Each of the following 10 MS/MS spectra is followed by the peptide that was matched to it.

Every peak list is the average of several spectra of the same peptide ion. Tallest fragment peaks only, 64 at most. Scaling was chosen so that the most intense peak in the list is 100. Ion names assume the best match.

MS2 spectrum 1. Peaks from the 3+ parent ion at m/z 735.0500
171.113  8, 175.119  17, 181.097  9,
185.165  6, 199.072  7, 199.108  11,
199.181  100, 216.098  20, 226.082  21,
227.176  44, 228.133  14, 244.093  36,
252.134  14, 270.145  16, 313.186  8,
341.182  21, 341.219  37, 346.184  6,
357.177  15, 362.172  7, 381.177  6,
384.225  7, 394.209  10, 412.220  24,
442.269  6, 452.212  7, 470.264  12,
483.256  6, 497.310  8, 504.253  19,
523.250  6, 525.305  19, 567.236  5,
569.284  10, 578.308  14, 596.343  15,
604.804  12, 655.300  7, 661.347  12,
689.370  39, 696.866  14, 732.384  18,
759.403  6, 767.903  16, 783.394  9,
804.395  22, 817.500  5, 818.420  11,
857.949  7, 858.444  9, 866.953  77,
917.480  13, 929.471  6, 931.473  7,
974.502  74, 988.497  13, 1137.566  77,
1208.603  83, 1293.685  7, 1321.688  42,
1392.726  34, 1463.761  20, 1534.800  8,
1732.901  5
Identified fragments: 175.12 y1; 346.18 y3; 504.25 y5; 227.18 b2; 341.22 b3; 470.26 b4; 858.44 y17-H2O 2+; 199.18 a2; 442.27 a4; 216.10 internal-GTG; 252.13 internal-PTA-H2O; 270.15 internal-PTA; 341.18 internal-PTAA; 357.18 internal-INE; 412.22 internal-PTAAA; 525.31 internal-PTAAAL
Top candidate: IINEPTAAALAYGLDK(+58.01)GTGNR
Certainty: strong, 90%
Modified residues: carboxymethylation on K16; Bond coverage: 6 of 20; Residues the ladder does not order: P5-K16, G17-T18, G19-N20

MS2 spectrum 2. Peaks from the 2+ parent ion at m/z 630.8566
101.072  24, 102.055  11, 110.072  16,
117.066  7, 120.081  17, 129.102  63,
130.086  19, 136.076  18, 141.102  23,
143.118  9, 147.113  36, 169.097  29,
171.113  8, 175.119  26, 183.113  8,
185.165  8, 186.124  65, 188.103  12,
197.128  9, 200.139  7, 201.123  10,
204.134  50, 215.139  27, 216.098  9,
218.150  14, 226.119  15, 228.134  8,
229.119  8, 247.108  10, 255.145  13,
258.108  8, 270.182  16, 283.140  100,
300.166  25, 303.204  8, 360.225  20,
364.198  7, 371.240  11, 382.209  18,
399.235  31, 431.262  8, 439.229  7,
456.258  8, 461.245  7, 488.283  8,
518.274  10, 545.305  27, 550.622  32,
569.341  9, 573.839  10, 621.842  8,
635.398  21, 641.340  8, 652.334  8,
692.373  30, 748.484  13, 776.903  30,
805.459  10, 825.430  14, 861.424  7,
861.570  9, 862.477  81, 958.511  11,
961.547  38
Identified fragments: 147.11 y1; 204.13 y2; 303.20 y3; 360.23 y4; 431.26 y5; 488.28 y6; 545.31 y7; 692.37 y8; 805.46 y9; 862.48 y10; 961.55 y11; 573.84 y13 2+; 300.17 b3; 399.24 b4; 456.26 b5; 569.34 b6; 958.51 b11; 129.10 y1-H2O; 130.09 y1-NH3; 186.12 y2-H2O; 283.14 b3-NH3; 382.21 b4-NH3; 439.23 b5-NH3; 371.24 a4; 143.12 internal-GL-CO; 171.11 internal-GL; 228.13 internal-AGV; 270.18 internal-VGL; 120.08 immonium F
Top candidate: (+57.02)-GGKVGLFGGAGVGK
Certainty: strong, 95%
Modified residues: carbamidomethylation on the N-terminus; Bond coverage: 12 of 13; Residues the ladder does not order: G2-K3

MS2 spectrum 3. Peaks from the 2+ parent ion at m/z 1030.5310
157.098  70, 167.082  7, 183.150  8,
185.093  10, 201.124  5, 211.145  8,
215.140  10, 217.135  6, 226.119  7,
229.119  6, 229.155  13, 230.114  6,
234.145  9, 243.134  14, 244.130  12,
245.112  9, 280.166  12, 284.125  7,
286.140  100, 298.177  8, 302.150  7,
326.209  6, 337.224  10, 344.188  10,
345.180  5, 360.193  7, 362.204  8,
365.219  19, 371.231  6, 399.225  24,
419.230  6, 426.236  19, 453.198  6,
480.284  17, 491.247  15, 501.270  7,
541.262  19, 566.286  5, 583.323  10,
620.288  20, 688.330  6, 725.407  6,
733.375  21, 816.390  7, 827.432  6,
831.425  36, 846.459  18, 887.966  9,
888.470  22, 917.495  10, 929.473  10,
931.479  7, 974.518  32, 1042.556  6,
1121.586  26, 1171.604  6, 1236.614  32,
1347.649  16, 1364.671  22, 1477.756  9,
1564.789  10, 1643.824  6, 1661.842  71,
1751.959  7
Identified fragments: 234.15 y2; 362.20 y3; 491.25 y4; 620.29 y5; 733.38 y6; 846.46 y7; 917.50 y8; 974.52 y9; 1121.59 y10; 1236.61 y11; 1364.67 y12; 1477.76 y13; 1564.79 y14; 1661.84 y15; 831.43 y15 2+; 887.97 y16 2+; 157.10 b1; 286.14 b2; 399.23 b3; 344.19 y3-H2O; 345.18 y3-NH3; 1347.65 y12-NH3; 1643.82 y15-H2O; 371.23 a3; 167.08 internal-PS-H2O; 183.15 internal-LP-CO; 185.09 internal-PS; 201.12 internal-SL; 211.15 internal-LP; 215.14 internal-EL-CO; 243.13 internal-EL; 280.17 internal-LPS-H2O; 298.18 internal-LPS; 426.24 internal-PSLQ; 541.26 internal-PSLQD; 688.33 internal-PSLQDF
Top candidate: (+43.01)-LELPSLQDFGALLEEQSK
Certainty: very strong, 99%
Modified residues: carbamylation on the N-terminus; Bond coverage: 16 of 17; Residues the ladder does not order: S17-K18

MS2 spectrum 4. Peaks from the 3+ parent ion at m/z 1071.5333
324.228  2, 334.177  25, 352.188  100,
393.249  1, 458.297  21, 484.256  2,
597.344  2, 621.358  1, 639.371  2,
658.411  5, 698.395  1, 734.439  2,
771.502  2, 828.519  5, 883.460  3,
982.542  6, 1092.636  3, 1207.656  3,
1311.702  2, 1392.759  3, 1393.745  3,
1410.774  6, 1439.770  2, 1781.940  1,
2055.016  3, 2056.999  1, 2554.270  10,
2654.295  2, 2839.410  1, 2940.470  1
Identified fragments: 458.30 y4; 658.41 y6; 771.50 y7; 828.52 y8; 1092.64 y10; 1207.66 y11; 1781.94 y16; 2055.02 y19; 2554.27 y24; 324.23 internal-IPI; 334.18 internal-YGI
Top candidate: C(+57.02)ITGQVPASMIGTDAFQEVDTYGISIPITK
Certainty: strong, 90%
Modified residues: carbamidomethylation on C1; Bond coverage: 9 of 29; Residues the ladder does not order: C1-V6, P7-I11, G12-D14, A15-V19, T21-Y22, S25-I26, P27-K30

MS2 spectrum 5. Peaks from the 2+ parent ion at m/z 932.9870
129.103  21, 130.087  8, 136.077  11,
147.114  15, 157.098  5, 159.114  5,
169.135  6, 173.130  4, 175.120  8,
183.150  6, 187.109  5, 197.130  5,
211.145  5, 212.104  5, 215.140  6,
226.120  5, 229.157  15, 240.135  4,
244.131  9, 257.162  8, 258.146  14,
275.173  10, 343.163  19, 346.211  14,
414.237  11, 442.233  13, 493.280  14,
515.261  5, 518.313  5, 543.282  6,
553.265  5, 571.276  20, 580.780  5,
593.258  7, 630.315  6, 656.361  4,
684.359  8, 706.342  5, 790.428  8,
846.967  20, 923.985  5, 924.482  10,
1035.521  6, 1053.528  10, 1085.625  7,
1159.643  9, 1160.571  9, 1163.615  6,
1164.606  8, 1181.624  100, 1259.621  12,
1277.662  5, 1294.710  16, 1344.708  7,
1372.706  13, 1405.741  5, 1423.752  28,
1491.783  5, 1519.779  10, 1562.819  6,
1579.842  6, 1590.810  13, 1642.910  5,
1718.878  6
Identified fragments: 147.11 y1; 275.17 y2; 346.21 y3; 493.28 y4; 1181.62 y10; 1294.71 y11; 1423.75 y12; 1579.84 y14; 790.43 y14 2+; 846.97 y15 2+; 343.16 b4; 442.23 b5; 571.28 b6; 684.36 b7; 1259.62 b12; 1372.71 b13; 1519.78 b14; 1590.81 b15; 1718.88 b16; 129.10 y1-H2O; 130.09 y1-NH3; 257.16 y2-H2O; 1163.62 y10-H2O; 1164.61 y10-NH3; 1405.74 y12-H2O; 1562.82 y14-NH3; 553.27 b6-H2O; 258.15 a3; 414.24 a5; 543.28 a6; 656.36 a7; 1344.71 a13; 1491.78 a14; 923.99 p-H2O 2+; 924.48 p-NH3 2+; 157.10 internal-GV; 169.14 internal-PV-CO; 183.15 internal-IP-CO; 197.13 internal-PV; 211.15 internal-IP
Top candidate: GDLGVEIPVEEVIFAQK plus a sodium ion in place of a proton (+21.982 Da), site not determined
Certainty: very strong, 99%

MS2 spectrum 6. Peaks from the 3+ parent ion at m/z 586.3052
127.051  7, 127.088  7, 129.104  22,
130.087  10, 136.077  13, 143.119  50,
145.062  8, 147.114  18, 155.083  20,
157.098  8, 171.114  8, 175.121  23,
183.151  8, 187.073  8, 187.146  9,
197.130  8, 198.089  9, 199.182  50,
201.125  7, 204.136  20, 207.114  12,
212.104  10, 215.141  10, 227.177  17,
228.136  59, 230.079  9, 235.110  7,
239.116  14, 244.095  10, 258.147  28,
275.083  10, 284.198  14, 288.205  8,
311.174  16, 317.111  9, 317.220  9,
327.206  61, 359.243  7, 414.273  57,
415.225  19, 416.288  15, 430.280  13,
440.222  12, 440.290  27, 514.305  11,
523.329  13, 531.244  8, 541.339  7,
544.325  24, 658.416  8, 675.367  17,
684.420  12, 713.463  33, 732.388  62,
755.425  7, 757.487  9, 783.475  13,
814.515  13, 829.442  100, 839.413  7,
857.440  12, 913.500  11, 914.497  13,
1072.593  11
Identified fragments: 175.12 y1; 288.21 y2; 359.24 y3; 430.28 y4; 544.33 y5; 675.37 y6; 732.39 y7; 829.44 y8; 415.23 y8 2+; 171.11 b1; 228.14 b2; 327.21 b3; 440.29 b4; 541.34 b5; 857.44 b9; 523.33 b5-H2O; 143.12 a1; 127.05 internal-SG-H2O; 127.09 internal-PG-CO; 129.10 internal-GV-CO; 145.06 internal-SG; 155.08 internal-PG; 157.10 internal-GV; 187.07 internal-DA; 187.15 internal-LT-CO; 197.13 internal-LT-H2O; 215.14 internal-LT; 230.08 internal-GGD; 244.10 internal-GDA; 317.11 internal-SGGD
Top candidate: (+57.02)-IGVLTSGGDAPGMNAAIR
Certainty: very strong, 99%
Modified residues: carbamidomethylation on the N-terminus; Bond coverage: 14 of 17; Residues the ladder does not order: S6-D9

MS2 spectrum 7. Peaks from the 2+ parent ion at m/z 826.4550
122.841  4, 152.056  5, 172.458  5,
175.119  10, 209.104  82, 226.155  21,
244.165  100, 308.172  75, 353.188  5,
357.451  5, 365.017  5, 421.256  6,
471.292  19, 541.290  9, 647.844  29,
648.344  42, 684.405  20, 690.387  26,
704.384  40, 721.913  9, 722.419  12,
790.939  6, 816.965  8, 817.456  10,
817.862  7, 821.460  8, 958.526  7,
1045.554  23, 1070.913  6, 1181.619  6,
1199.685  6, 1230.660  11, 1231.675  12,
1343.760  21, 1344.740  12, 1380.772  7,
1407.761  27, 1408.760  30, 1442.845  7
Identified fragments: 244.17 y2; 471.29 y5; 684.41 y7; 821.46 y8; 958.53 y9; 1045.55 y10; 1344.74 y12; 790.94 y14 2+; 209.10 b2; 308.17 b3; 421.26 b4; 1181.62 b10; 1408.76 b13; 226.16 y2-H2O; 817.46 p-H2O 2+
Top candidate: AHVIK(+58.01)SHHNVGGLPK
Certainty: very strong, 99%
Modified residues: carboxymethylation on K5; Bond coverage: 10 of 14; Residues the ladder does not order: N9-V10, G11-L13, P14-K15

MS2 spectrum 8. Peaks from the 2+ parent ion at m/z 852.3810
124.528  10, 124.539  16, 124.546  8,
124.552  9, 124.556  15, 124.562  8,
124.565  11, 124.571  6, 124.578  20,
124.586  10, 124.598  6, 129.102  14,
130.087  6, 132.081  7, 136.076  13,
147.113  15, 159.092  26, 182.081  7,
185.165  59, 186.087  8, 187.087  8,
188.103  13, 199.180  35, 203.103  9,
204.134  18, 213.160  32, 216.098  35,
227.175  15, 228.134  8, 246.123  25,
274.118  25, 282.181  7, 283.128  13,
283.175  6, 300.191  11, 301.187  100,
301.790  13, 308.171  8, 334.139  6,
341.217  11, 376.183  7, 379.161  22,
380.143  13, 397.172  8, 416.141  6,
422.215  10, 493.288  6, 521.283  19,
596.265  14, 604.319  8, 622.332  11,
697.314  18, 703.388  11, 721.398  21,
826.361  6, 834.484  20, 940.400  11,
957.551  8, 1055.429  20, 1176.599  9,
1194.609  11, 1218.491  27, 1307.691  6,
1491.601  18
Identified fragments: 147.11 y1; 376.18 y3; 596.27 y5; 697.31 y6; 826.36 y7; 940.40 y8; 1055.43 y9; 1218.49 y10; 1491.60 y12; 213.16 b2; 300.19 b3; 129.10 y1-H2O; 130.09 y1-NH3; 282.18 b3-H2O; 185.17 a2; 136.08 immonium Y; 159.09 immonium W
Top candidate: LVSWYDNETGYS(+27.99)NK
Certainty: very strong, 99%
Modified residues: formylation on S12; Bond coverage: 10 of 13; Residues the ladder does not order: L1-V2, G10-Y11, S12-N13

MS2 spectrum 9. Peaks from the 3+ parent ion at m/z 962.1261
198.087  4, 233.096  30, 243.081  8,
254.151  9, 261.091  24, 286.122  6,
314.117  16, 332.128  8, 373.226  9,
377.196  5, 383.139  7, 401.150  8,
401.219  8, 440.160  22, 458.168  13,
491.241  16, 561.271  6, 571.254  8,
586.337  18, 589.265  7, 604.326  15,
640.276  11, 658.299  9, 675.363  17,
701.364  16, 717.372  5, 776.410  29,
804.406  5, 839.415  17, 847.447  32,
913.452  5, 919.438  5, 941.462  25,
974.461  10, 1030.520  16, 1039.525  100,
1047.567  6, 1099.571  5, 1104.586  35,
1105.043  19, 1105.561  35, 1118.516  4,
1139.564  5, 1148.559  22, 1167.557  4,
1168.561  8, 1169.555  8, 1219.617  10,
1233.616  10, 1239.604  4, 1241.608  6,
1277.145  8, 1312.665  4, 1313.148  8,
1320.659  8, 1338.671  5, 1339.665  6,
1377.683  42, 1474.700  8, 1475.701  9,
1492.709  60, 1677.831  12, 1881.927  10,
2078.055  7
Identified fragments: 377.20 y3; 491.24 y4; 604.33 y5; 675.36 y6; 776.41 y7; 847.45 y8; 1047.57 y10; 1104.59 y11; 1219.62 y12; 1320.66 y13; 1377.68 y14; 1677.83 y16; 839.42 y16 2+; 1881.93 y18; 941.46 y18 2+; 2078.06 y20; 1039.53 y20 2+; 1105.04 y21 2+; 1148.56 y22 2+; 1233.62 y24 2+; 261.09 b2; 332.13 b3; 589.27 b6; 1474.70 y15-NH3; 1139.56 y22-H2O 2+; 243.08 b2-H2O; 314.12 b3-H2O; 401.15 b4-H2O; 458.17 b5-H2O; 571.25 b6-H2O; 233.10 a2; 561.27 a6; 254.15 internal-PVG; 401.22 internal-PVGF; 701.36 internal-PVGFK(+58.01)N; 1105.56 y21 2+ 13C; 1475.70 y15-NH3 13C
Top candidate: EMASGLSMPVGFK(+58.01)NGTDGSLATAINAMR
Certainty: very strong, 99%
Modified residues: carboxymethylation on K13; Bond coverage: 19 of 27; Residues the ladder does not order: E1-M2, G5-L6, P9-V10, G11-F12, K13-N14, S19-L20, A26-R28

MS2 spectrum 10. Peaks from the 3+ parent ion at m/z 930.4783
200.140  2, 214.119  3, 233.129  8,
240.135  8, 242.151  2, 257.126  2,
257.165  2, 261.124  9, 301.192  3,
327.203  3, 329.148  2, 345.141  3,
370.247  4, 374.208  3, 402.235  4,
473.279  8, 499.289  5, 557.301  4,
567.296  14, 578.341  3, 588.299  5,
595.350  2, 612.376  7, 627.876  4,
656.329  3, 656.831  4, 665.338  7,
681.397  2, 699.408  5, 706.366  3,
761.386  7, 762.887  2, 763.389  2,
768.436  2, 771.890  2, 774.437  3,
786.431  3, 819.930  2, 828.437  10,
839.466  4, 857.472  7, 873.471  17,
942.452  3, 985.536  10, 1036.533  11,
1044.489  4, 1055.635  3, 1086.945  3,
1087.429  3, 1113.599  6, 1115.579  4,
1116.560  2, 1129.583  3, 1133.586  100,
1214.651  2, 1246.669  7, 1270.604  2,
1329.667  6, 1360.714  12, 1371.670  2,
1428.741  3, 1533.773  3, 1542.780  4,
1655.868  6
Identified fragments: 402.24 y4; 588.30 y6; 873.47 y9; 1036.53 y10; 1133.59 y11; 567.30 y11 2+; 1246.67 y12; 1360.71 y13; 1115.58 y11-H2O; 1116.56 y11-NH3; 240.14 b2-H2O; 595.35 b5-H2O; 819.93 b15-H2O 2+; 214.12 internal-VN; 233.13 internal-PY-CO; 257.13 internal-QQ; 261.12 internal-PY; 327.20 internal-VNL; 329.15 internal-DVN; 345.14 internal-QTD; 374.21 internal-LPY
Top candidate: (+58.01)-AKIELSSAQQTDVNLPYITADATGPK
Certainty: strong, 90%
Modified residues: carboxymethylation on the N-terminus; Bond coverage: 7 of 25; Residues the ladder does not order: A1-V13, I18-A20, D21-A22, T23-K26

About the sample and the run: The sample under study is from Escherichia coli. Fragmentation was carried out by HCD.